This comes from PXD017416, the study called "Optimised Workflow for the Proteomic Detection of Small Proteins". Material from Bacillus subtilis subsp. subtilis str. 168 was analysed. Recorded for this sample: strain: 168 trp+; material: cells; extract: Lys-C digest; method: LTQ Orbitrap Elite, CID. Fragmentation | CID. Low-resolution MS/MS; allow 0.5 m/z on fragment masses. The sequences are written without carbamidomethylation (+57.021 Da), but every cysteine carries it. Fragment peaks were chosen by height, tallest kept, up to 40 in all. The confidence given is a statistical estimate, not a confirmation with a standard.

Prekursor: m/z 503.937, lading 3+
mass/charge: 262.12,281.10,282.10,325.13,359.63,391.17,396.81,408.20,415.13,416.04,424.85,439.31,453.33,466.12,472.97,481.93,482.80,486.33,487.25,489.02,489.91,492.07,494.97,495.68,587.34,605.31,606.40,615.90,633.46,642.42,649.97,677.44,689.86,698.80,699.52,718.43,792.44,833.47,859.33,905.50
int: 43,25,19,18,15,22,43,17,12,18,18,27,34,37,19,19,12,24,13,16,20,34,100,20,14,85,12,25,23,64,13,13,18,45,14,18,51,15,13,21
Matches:
* ILRMYDLTLEDK 99%
Elemental formula: C67H112N16O21S; Calculated mass: 1508.7909 Da; Backbone bonds with an ion: 7 of 11; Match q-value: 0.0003; Protein match: Uncharacterized protein YddK (yddK, P96648); Taxon: Bacillus subtilis; Measured neutral mass: 1508.789 Da
Peak assignments: 262.12: y2, 391.17: y3, 605.31: y5, 718.43: y6, 359.63: y6^2, 833.47: y7, 642.42: y10^2, 698.80: y11^2, 677.44: b5, 792.44: b6, 396.81: b6^2, 905.50: b7, 453.33: b7^2, 587.34: y5-H2O, 489.91: y8-H2O^2, 633.46: y10-H2O^2, 689.86: y11-H2O^2, 494.97: b8-H2O^2, 615.90: b10-H2O^2, 486.33: a4 or y4-H2O, 606.40: y5 M+1